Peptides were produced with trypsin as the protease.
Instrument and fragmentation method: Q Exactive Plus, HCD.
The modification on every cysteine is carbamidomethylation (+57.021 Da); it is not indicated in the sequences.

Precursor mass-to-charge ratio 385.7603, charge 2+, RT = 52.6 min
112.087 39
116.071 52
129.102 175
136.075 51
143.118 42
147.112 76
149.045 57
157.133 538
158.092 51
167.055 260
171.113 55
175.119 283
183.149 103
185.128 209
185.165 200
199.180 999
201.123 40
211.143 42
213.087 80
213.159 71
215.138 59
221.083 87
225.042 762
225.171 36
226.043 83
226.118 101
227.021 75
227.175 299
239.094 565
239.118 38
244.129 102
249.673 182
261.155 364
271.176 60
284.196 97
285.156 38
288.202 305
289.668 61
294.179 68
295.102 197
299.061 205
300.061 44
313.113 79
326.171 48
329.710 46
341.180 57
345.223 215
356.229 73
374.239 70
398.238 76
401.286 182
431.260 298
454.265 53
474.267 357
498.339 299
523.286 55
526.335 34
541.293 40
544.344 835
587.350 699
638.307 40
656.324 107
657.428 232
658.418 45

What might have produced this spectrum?
#1 IILGINK	99%

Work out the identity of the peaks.
129.10 -> y1-H2O; 147.11 -> y1; 199.18 -> a2; 227.18 -> b2; 244.13 -> y2-NH3; 261.16 -> y2; 284.20 -> ILG internal; 285.16 -> GIN internal; 356.23 -> y3-H2O; 374.24 -> y3; 398.24 -> LGIN internal; 431.26 -> y4; 544.34 -> y5; 657.43 -> y6
Probably mixed in: KPDLSDPILR (3+, m/z 385.22): 175.12 -> y1; 288.20 -> y2; 341.18 -> b3; 401.29 -> y3; 454.27 -> b4; 498.34 -> y4; 541.29 -> b5; 656.32 -> b6